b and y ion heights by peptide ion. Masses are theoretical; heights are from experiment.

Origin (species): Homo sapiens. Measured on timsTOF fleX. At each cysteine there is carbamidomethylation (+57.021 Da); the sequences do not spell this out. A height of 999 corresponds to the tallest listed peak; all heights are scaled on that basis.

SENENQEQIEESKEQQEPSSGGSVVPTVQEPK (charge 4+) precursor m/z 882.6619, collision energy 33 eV
	399.721 : 509 y7++
	449.256 : 565 y8++
	460.167 : 352 b4
	574.210 : 214 b5
	600.335 : 364 y5
	734.886 : 647 y15++
	798.436 : 999 y7
	799.407 : 628 y16++
	897.504 : 521 y8
	959.370 : 314 b8
	996.572 : 314 y9
	1030.438 : 628 b17++
	1194.507 : 57 b21++
	1223.018 : 163 b22++
	1266.534 : 377 b23++
	1365.602 : 176 b25++

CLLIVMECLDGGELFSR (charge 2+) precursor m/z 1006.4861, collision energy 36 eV
	387.206 : 530 b3
	599.359 : 560 b5
	730.399 : 581 b6
	765.389 : 999 y7
	880.416 : 683 y8
	1132.556 : 449 b9
	1413.614 : 510 y12
	1512.682 : 316 y13

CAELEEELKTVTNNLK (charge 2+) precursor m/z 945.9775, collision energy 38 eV
	232.075 : 893 b2
	589.330 : 552 y5
	688.399 : 681 y6
	789.446 : 458 y7
	861.329 : 482 b7
	917.541 : 447 y8
	1030.625 : 999 y9
	1159.668 : 317 y10